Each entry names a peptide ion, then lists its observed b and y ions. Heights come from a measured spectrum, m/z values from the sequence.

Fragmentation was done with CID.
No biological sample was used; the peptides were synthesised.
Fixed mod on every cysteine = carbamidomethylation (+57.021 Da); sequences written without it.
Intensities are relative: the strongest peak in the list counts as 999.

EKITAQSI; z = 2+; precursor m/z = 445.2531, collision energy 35
- 132.102,103 "y1"
- 219.134,999 "y2"
- 347.193,241 "y3"
- 371.229,138 "b3"
- 379.706,103 "b7++"
- 418.230,792 "y4"
- 472.277,207 "b4"
- 519.277,276 "y5"
- 543.314,69 "b5"
- 632.361,344 "y6"
- 671.372,310 "b6"
- 758.404,138 "b7"

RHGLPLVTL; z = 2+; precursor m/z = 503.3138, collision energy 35
- 233.150,390 "y2"
- 281.166,20 "b5++"
- 294.167,50 "b2"
- 332.218,40 "y3"
- 337.708,80 "b6++"
- 387.243,390 "b7++"
- 437.767,999 "b8++"
- 464.273,320 "b4"
- 542.355,250 "y5"
- 674.410,180 "b6"
- 712.460,20 "y7"
- 773.478,769 "b7"
- 874.526,40 "b8"

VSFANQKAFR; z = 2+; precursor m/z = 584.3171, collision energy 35
- 175.119,40 "y1"
- 187.108,20 "b2"
- 322.187,130 "y2"
- 334.176,40 "b3"
- 382.214,50 "y6++"
- 393.224,220 "y3"
- 405.213,30 "b4"
- 417.733,170 "y7++"
- 491.267,999 "y8++"
- 519.256,50 "b5"
- 521.319,180 "y4"
- 534.783,719 "y9++"
- 647.315,30 "b6"
- 649.378,130 "y5"
- 763.421,360 "y6"
- 775.410,30 "b7"
- 834.458,260 "y7"
- 846.447,70 "b8"
- 981.526,130 "y8"
- 993.515,80 "b9"
- 1068.558,20 "y9"

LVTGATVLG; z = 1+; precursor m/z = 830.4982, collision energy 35
- 442.266,87 "b5"
- 517.298,14 "y6"
- 543.314,203 "b6"
- 618.346,130 "y7"
- 642.382,854 "b7"
- 717.414,29 "y8"
- 755.466,999 "b8"

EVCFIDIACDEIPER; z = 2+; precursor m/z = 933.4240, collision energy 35
- 389.149,20 "b3"
- 401.214,999 "y3"
- 514.298,120 "y4"
- 536.217,50 "b4"
- 643.341,40 "y5"
- 649.301,110 "b5"
- 758.368,120 "y6"
- 764.328,70 "b6"
- 819.369,100 "y13++"
- 877.412,240 "b7"
- 918.399,260 "y7"
- 948.450,70 "b8"
- 989.436,440 "y8"
- 1102.520,100 "y9"
- 1108.480,60 "b9"
- 1217.547,280 "y10"
- 1223.507,30 "b10"
- 1330.631,60 "y11"
- 1352.550,90 "b11"
- 1465.634,769 "b12"
- 1477.699,30 "y12"
- 1691.729,20 "b14"

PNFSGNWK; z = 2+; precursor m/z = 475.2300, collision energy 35
- 147.113,20 "y1"
- 212.103,470 "b2"
- 333.192,80 "y2"
- 359.171,200 "b3"
- 446.203,70 "b4"
- 447.235,50 "y3"
- 503.225,10 "b5"
- 504.257,310 "y4"
- 591.289,539 "y5"
- 617.268,30 "b6"
- 738.357,999 "y6"
- 803.347,40 "b7"
- 852.400,400 "y7"

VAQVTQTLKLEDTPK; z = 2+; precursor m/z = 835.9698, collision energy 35
- 244.166,90 "y2"
- 299.171,190 "b3"
- 345.213,509 "y3"
- 398.240,80 "b4"
- 460.240,120 "y4"
- 499.287,50 "b5"
- 586.830,80 "y10++"
- 589.283,200 "y5"
- 606.353,10 "b11++"
- 627.346,50 "b6"
- 637.354,210 "y11++"
- 686.888,280 "y12++"
- 702.367,490 "y6"
- 714.391,30 "b13++"
- 728.394,110 "b7"
- 750.917,440 "y13++"
- 762.917,40 "b14++"
- 786.436,370 "y14++"
- 830.462,40 "y7"
- 841.478,90 "b8"
- 943.546,360 "y8"
- 969.573,50 "b9"
- 1044.594,609 "y9"
- 1082.657,220 "b10"
- 1172.652,350 "y10"
- 1211.699,260 "b11"
- 1273.700,909 "y11"
- 1326.726,999 "b12"
- 1372.768,260 "y12"
- 1427.774,220 "b13"
- 1500.827,30 "y13"

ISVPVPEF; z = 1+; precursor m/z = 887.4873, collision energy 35
- 392.182,839 "y3"
- 397.245,30 "b4"
- 496.313,130 "b5"
- 588.303,999 "y5"
- 687.371,90 "y6"
- 722.408,60 "b7"
- 774.403,10 "y7"

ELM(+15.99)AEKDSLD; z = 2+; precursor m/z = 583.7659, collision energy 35
- 243.134,89 "b2"
- 247.129,161 "y2"
- 289.145,36 "y5++"
- 334.161,54 "y3"
- 353.666,54 "y6++"
- 359.676,36 "b6++"
- 389.185,18 "y7++"
- 390.169,125 "b3"
- 417.189,54 "b7++"
- 449.188,161 "y4"
- 461.206,268 "b4"
- 462.703,660 "y8++"
- 517.247,928 "b9++"
- 519.245,250 "y9++"
- 577.283,606 "y5"
- 590.249,178 "b5"
- 706.325,696 "y6"
- 718.344,214 "b6"
- 777.362,999 "y7"
- 833.371,143 "b7"
- 920.403,250 "b8"
- 924.398,339 "y8"
- 1033.487,125 "b9"

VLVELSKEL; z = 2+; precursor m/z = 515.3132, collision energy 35
- 213.160,260 "b2"
- 261.145,100 "y2"
- 312.228,110 "b3"
- 359.703,10 "y6++"
- 385.245,60 "b7++"
- 389.239,150 "y3"
- 409.237,220 "y7++"
- 441.271,200 "b4"
- 449.766,999 "b8++"
- 465.779,70 "y8++"
- 476.271,250 "y4"
- 554.355,170 "b5"
- 589.356,250 "y5"
- 641.387,490 "b6"
- 718.398,340 "y6"
- 769.482,340 "b7"
- 817.467,759 "y7"
- 898.524,799 "b8"
- 930.551,30 "y8"

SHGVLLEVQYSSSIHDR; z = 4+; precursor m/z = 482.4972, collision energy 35
- 175.119,20 "y1"
- 270.648,10 "y4++"
- 290.146,80 "y2"
- 304.182,70 "b6++"
- 314.164,20 "y5++"
- 322.154,20 "y8+++"
- 357.680,100 "y6++"
- 364.840,150 "y9+++"
- 368.703,160 "b7++"
- 381.188,20 "b4"
- 397.863,480 "y10+++"
- 401.196,250 "y7++"
- 418.237,420 "b8++"
- 427.205,90 "y3"
- 440.877,80 "y11+++"
- 494.272,80 "b5"
- 540.289,40 "y4"
- 546.757,999 "y9++"
- 549.290,20 "y14+++"
- 563.798,180 "b10++"
- 568.297,20 "y15+++"
- 584.957,20 "b16+++"
- 596.291,310 "y10++"
- 607.356,150 "b6"
- 613.983,10 "y16+++"
- 627.321,50 "y5"
- 660.813,240 "y11++"
- 714.353,70 "y6"
- 717.355,20 "y12++"
- 736.399,390 "b7"
- 801.385,30 "y7"
- 835.467,60 "b8"
- 851.942,120 "y15++"

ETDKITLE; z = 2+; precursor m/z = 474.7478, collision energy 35
- 148.060,777 "y1"
- 231.098,44 "b2"
- 261.145,999 "y2"
- 344.679,22 "b6++"
- 362.192,511 "y3"
- 410.227,22 "y7++"
- 587.304,44 "b5"
- 603.371,67 "y5"
- 688.351,133 "b6"
- 718.398,155 "y6"
- 801.435,200 "b7"

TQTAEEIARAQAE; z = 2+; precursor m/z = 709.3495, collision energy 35
- 219.098,110 "y2"
- 230.114,100 "b2"
- 331.161,40 "b3"
- 347.156,80 "y3"
- 402.198,20 "b4"
- 418.193,280 "y4"
- 500.757,130 "b9++"
- 508.754,20 "y9++"
- 531.241,60 "b5"
- 536.275,150 "b10++"
- 544.273,230 "y10++"
- 574.294,709 "y5"
- 594.796,30 "y11++"
- 600.304,999 "b11++"
- 635.823,899 "b12++"
- 645.331,649 "y6"
- 660.284,130 "b6"
- 758.416,110 "y7"
- 773.368,100 "b7"
- 844.405,310 "b8"
- 887.458,200 "y8"
- 1000.506,659 "b9"
- 1016.501,100 "y9"
- 1071.543,500 "b10"
- 1087.538,50 "y10"
- 1188.585,270 "y11"
- 1199.601,519 "b11"
- 1270.639,30 "b12"

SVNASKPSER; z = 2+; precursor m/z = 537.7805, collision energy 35
- 175.119,80 "y1"
- 187.108,50 "b2"
- 301.151,120 "b3"
- 352.190,30 "y6++"
- 372.188,80 "b4"
- 387.709,50 "y7++"
- 391.194,30 "y3"
- 444.730,999 "y8++"
- 459.220,80 "b5"
- 488.246,829 "y4"
- 494.265,100 "y9++"
- 587.315,80 "b6"
- 616.341,180 "y5"
- 684.367,10 "b7"
- 703.373,420 "y6"
- 774.410,190 "y7"
- 888.453,200 "y8"
- 900.442,70 "b9"